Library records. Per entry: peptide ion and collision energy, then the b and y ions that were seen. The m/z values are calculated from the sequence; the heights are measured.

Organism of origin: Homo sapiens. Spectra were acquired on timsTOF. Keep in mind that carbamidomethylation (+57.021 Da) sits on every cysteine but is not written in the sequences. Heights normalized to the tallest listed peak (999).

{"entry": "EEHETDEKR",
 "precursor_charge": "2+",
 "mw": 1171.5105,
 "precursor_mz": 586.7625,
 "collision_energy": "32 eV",
 "ms2": [[303.214,666,"y2"],[396.151,674,"b3"],[547.283,166,"y4"],[648.331,999,"y5"],[741.269,462,"b6"],[777.374,507,"y6"],[870.311,356,"b7"]]}

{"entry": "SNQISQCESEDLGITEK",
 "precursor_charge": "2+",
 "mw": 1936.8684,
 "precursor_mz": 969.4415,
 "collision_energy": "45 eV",
 "ms2": [[330.141,714,"b3"],[377.203,834,"y3"],[490.287,637,"y4"],[530.257,999,"b5"],[547.309,856,"y5"],[658.315,439,"b6"],[660.393,384,"y6"],[775.420,560,"y7"],[818.346,724,"b7"],[904.462,758,"y8"],[991.494,615,"y9"],[1280.568,538,"y11"]]}

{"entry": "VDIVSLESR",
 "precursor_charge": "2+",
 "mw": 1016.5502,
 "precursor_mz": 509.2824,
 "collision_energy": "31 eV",
 "ms2": [[262.151,241,"y2"],[328.187,260,"b3"],[391.194,186,"y3"],[504.278,198,"y4"],[514.287,164,"b5"],[591.310,999,"y5"],[690.378,127,"y6"],[803.462,136,"y7"],[918.489,189,"y8"]]}

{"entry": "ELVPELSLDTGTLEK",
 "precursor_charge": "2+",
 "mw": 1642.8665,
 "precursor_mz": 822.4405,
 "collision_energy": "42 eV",
 "ms2": [[342.202,477,"b3"],[439.255,513,"b4"],[490.287,999,"y4"],[547.309,211,"y5"],[568.298,431,"b5"],[648.356,687,"y6"],[681.382,183,"b6"],[763.383,367,"y7"],[876.467,678,"y8"],[963.499,403,"y9"],[1076.583,431,"y10"],[1255.642,458,"b12"],[1302.679,422,"y12"]]}

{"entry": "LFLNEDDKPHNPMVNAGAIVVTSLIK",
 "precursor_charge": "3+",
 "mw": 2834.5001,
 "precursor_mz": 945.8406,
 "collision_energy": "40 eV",
 "ms2": [[460.313,53,"y4"],[561.361,596,"y5"],[605.299,432,"b10²⁺"],[660.429,292,"y6"],[662.320,380,"b11²⁺"],[756.945,356,"y15²⁺"],[759.497,152,"y7"],[776.367,438,"b13²⁺"],[825.901,380,"b14²⁺"],[847.383,549,"b7"],[872.582,140,"y8"],[918.441,333,"b16²⁺"],[931.022,397,"y18²⁺"],[946.952,456,"b17²⁺"],[975.478,345,"b8"],[982.470,999,"b18²⁺"],[1000.640,345,"y10"],[1039.012,263,"b19²⁺"],[1071.677,257,"y11"],[1072.531,315,"b9"],[1088.546,508,"b20²⁺"],[1138.081,321,"b21²⁺"],[1209.590,280,"b10"],[1231.639,339,"y23²⁺"],[1284.789,368,"y13"],[1288.181,409,"y24²⁺"]]}

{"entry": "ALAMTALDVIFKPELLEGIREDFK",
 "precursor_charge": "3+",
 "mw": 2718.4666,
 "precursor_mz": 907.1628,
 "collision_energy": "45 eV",
 "ms2": [[256.166,409,"b3"],[488.254,479,"b5"],[559.291,139,"b6"],[610.338,597,"y10²⁺"],[723.385,777,"y12²⁺"],[787.433,305,"y13²⁺"],[807.436,354,"y6"],[864.457,215,"y7"],[886.470,437,"b9"],[917.509,173,"y15²⁺"],[993.500,534,"y8"],[999.554,229,"b10"],[1024.557,999,"y17²⁺"],[1081.099,541,"y18²⁺"],[1091.619,562,"b20²⁺"],[1167.141,798,"y20²⁺"],[1232.661,472,"y21²⁺"],[1445.763,583,"y12"]]}

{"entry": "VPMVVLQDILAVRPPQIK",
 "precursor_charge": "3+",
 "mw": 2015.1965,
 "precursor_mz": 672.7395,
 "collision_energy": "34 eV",
 "ms2": [[328.169,973,"b3"],[427.237,469,"b4"],[526.306,212,"b5"],[567.872,592,"y10²⁺"],[582.361,451,"y5"],[625.385,858,"y11²⁺"],[689.414,725,"y12²⁺"],[717.929,804,"b13²⁺"],[738.462,460,"y6"],[745.956,999,"y13²⁺"],[795.490,752,"y14²⁺"],[837.531,80,"y7"],[845.025,575,"y15²⁺"],[908.568,239,"y8"],[910.545,725,"y16²⁺"],[1021.652,716,"y9"],[1490.905,256,"y13"]]}

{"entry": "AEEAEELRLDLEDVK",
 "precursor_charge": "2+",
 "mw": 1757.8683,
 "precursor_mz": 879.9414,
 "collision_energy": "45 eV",
 "ms2": [[330.130,999,"b3"],[401.167,853,"b4"],[530.209,618,"b5"],[603.335,786,"y5"],[928.437,393,"b8"],[1041.521,247,"b9"],[1100.631,719,"y9"],[1398.675,573,"b12"],[1513.702,685,"b13"],[1558.796,427,"y13"]]}

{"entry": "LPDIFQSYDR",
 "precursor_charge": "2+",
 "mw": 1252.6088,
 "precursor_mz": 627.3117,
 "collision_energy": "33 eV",
 "ms2": [[211.144,747,"b2"],[326.171,541,"b3"],[439.255,943,"b4"],[540.241,458,"y4"],[668.300,980,"y5"],[801.414,971,"b7"],[815.368,999,"y6"],[928.452,672,"y7"],[1043.479,187,"y8"],[1140.532,345,"y9"]]}